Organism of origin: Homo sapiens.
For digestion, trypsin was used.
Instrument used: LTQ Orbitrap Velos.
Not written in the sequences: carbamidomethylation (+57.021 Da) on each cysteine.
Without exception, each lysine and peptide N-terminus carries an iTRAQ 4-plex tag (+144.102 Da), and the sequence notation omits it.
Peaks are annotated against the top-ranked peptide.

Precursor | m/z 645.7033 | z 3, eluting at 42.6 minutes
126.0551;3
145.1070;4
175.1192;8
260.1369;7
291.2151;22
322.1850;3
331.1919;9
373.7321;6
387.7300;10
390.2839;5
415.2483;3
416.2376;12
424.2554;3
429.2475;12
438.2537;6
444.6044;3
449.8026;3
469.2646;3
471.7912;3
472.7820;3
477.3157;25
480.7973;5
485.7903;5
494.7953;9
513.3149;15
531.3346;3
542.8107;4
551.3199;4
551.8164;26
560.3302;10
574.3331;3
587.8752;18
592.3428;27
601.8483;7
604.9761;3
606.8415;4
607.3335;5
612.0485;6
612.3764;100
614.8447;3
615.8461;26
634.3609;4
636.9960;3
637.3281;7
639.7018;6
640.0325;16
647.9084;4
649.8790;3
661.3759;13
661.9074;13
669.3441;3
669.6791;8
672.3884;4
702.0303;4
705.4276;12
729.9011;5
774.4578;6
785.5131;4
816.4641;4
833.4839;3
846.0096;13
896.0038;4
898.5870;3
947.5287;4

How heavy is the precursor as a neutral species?
1934.088 Da; that is (m/z − 1.00728) times 3.

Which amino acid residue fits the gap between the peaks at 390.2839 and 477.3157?
The match is serine (S): gap 87.0318, residue mass 87.0320.

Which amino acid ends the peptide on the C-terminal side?
Lysine, symbol K.

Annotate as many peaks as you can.
y1 at 291.2151, y2 at 390.2839, y3 at 477.3157, y4 at 592.3428, y5 at 705.4276, y6 at 833.4839, y7 at 947.5287, b4 at 774.4578, b4^2+ at 387.7300, b5^2+ at 438.2537, b6^2+ at 494.7953, b7^2+ at 551.8164, b8^2+ at 615.8461, b9^2+ at 672.3884, b10^2+ at 729.9011, y4-18 at 574.3331, y6-17 at 816.4641, b5-18^2+ at 429.2475, b6-18^2+ at 485.7903, b7-18^2+ at 542.8107, b8-18^2+ at 606.8415, b8-17^2+ at 607.3335, precursor-18^3+ at 639.7018, precursor-17^3+ at 640.0325, tag ion at 145.1070

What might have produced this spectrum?
GYKHTLNQIDSVK, near certain, 99%

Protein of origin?
Alpha-2-HS-glycoprotein (AHSG, P12763, Bos taurus), residues 55 to 67.

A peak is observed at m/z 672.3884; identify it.
The ion b9^2+ gives the peak at m/z 672.3884; it corresponds to the first 9 residues (GYKHTLNQI), charge 2+.

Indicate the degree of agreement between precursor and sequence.
Against the calculated m/z of 645.7056, the error is -3.6 ppm.